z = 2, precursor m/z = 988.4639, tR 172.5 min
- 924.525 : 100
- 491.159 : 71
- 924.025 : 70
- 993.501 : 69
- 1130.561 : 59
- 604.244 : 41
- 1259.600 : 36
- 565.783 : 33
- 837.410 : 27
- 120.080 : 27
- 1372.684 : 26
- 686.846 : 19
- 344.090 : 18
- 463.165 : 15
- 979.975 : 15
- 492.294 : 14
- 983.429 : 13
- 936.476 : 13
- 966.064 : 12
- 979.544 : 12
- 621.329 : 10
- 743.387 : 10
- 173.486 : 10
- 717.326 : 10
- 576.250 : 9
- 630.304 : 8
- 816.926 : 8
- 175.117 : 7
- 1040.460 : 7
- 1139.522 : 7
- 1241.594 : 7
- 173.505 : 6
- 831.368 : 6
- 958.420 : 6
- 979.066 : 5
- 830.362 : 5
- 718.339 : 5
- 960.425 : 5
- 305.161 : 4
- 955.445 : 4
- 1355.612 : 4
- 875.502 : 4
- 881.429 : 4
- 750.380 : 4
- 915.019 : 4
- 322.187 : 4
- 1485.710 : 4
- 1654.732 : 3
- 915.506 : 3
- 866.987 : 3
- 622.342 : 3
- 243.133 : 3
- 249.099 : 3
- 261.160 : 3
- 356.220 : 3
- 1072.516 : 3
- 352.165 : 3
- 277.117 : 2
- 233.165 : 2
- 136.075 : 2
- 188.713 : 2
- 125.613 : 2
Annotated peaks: 120.080 -> imm F; 175.117 -> y1; 233.165 -> internal FI-CO; 243.133 -> internal LE; 261.160 -> internal FI; 277.117 -> internal EF; 305.161 -> y2-NH3; 322.187 -> y2; 344.090 -> b3; 356.220 -> internal ILE; 463.165 -> a4; 491.159 -> b4; 492.294 -> y4; 565.783 -> y10²⁺; 576.250 -> a5; 604.244 -> b5; 621.329 -> y5; 630.304 -> y11²⁺; 686.846 -> y12²⁺; 717.326 -> b6; 743.387 -> y13²⁺; 750.380 -> y6; 816.926 -> y14²⁺; 837.410 -> y7; 936.476 -> y8; 983.429 -> b8; 993.501 -> y9; 1040.460 -> b9; 1130.561 -> y10; 1139.522 -> b10; 1241.594 -> y11-H2O; 1259.600 -> y11; 1372.684 -> y12; 1654.732 -> b15
First choice: C[+39.9949]AEFILEHGVSEEGIFR
How sure: 0.75
Neutral mass: 1974.913 Da

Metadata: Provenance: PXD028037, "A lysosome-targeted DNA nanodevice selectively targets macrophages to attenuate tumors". Organism of origin: Mus musculus. The proteins underwent trypsin digestion. How were the spectra acquired? On Orbitrap Fusion Lumos, using HCD.